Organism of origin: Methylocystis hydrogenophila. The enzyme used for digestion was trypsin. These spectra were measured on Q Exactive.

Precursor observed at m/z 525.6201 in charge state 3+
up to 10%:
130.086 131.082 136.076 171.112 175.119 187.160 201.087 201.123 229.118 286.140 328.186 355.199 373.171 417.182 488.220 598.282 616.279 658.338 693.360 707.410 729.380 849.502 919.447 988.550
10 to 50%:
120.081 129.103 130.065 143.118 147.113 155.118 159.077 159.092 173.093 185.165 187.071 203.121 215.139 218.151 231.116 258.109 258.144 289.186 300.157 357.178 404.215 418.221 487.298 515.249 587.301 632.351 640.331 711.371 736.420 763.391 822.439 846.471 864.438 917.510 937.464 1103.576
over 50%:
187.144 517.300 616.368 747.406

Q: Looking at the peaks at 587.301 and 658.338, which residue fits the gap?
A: Taking the difference yields 71.037, in agreement with alanine (A), residue mass 71.037.

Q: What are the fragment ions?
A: 147.113 -> y1; 218.151 -> y2; 289.186 -> y3; 404.215 -> y4; 517.300 -> y5; 616.368 -> y6; 747.406 -> y7; 846.471 -> y8; 917.510 -> y9; 988.550 -> y10; 1103.576 -> y11; 215.139 -> b2; 587.301 -> b6; 658.338 -> b7; 729.380 -> b8; 129.103 -> y1-H2O; 130.086 -> y1-NH3; 201.123 -> y2-NH3; 355.199 -> b4-H2O; 640.331 -> b7-H2O; 711.371 -> b8-H2O; 187.144 -> a2; 131.082 -> internal-SA-CO; 143.118 -> internal-AV-CO; 159.077 -> internal-SA; 171.112 -> internal-AV; 187.071 -> internal-DA; 203.121 -> internal-VM-CO; 229.118 -> internal-ID; 231.116 -> internal-VM; 258.109 -> internal-DAA; 258.144 -> internal-SAV; 286.140 -> internal-AVD; 300.157 -> internal-IDA; 328.186 -> internal-VID; 357.178 -> internal-AVDA; 373.171 -> internal-SAVD

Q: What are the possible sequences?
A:
1. TLSAVDAAVMVIDAAK [99%]
Likely co-fragmented peptide: WTMTIWGR/2 at m/z 525.76, with 175.119 -> y1; 418.221 -> y3; 632.351 -> y5; 763.391 -> y6; 864.438 -> y7